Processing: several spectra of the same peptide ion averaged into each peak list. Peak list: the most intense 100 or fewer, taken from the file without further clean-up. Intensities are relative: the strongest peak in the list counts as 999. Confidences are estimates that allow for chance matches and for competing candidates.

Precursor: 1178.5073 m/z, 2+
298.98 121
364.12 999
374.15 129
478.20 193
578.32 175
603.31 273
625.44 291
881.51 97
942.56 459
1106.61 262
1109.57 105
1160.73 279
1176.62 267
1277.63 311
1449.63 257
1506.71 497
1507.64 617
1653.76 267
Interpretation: TDM(ox)LPEFGGDTAYSDDFFVGR [fairly confident, 90%]
Formula: C104H146N24O37S
Monoisotopic mass: 2355.0001 Da
Explained intensity: 58%
Cleavages seen: 8 of 20
Organism: Escherichia coli
Residues whose order the peaks leave open: T1-M3, L4-E6, G9-D10, T11-Y13, S14-D16, F18-R21
Ion assignments: 364.12 b_3 | 478.20 y_4 | 625.44 y_5 | 942.56 y_8 | 1277.63 y_11 | 1449.63 y_13 | 1506.71 y_14 | 1653.76 y_15

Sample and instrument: In terms of species, the sample is from Escherichia coli. Fragmentation type: HCD. The fragment scans are low resolution (about ±0.5 m/z).